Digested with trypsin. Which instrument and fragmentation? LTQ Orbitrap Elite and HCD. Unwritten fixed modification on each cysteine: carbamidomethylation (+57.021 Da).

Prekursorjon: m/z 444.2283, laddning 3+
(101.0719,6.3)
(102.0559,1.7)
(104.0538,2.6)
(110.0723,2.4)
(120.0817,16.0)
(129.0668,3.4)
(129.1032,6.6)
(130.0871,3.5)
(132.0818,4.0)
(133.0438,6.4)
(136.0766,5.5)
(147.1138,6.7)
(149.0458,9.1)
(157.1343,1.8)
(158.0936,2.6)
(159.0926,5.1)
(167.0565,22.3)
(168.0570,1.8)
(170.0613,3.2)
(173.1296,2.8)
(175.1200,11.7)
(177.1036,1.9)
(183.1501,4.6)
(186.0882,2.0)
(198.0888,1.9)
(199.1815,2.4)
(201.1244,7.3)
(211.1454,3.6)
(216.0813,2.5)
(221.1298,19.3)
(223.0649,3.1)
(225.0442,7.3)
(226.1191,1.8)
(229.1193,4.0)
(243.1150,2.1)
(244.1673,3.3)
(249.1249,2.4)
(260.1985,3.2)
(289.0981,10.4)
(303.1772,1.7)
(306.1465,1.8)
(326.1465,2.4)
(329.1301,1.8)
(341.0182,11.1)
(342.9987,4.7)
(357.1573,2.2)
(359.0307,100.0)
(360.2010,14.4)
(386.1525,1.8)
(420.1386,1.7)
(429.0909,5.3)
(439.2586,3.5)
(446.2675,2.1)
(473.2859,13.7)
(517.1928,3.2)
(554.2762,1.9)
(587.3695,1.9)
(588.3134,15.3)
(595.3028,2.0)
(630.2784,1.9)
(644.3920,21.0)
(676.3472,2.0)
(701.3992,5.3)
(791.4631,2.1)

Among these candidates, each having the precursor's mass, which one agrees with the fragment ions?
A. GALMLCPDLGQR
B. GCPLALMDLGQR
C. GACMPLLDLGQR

Answer: C (GACMPLLDLGQR). b and y ions with a match: 6 for A, 5 for B and 11 for C.

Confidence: high
Fragment assignments:
m/z 588.3134: y5
m/z 360.2010: y3
m/z 473.2859: y4
m/z 175.1200: y1
m/z 289.0981: b3
m/z 133.0438: imm. C(cam)
m/z 101.0719: a2
m/z 701.3992: y6
m/z 439.2586: PLLD internal
m/z 129.0668: b2
m/z 517.1928: b5
m/z 104.0538: imm. M
m/z 158.0936: y1-NH3
m/z 630.2784: b6
m/z 303.1772: y2
m/z 420.1386: b4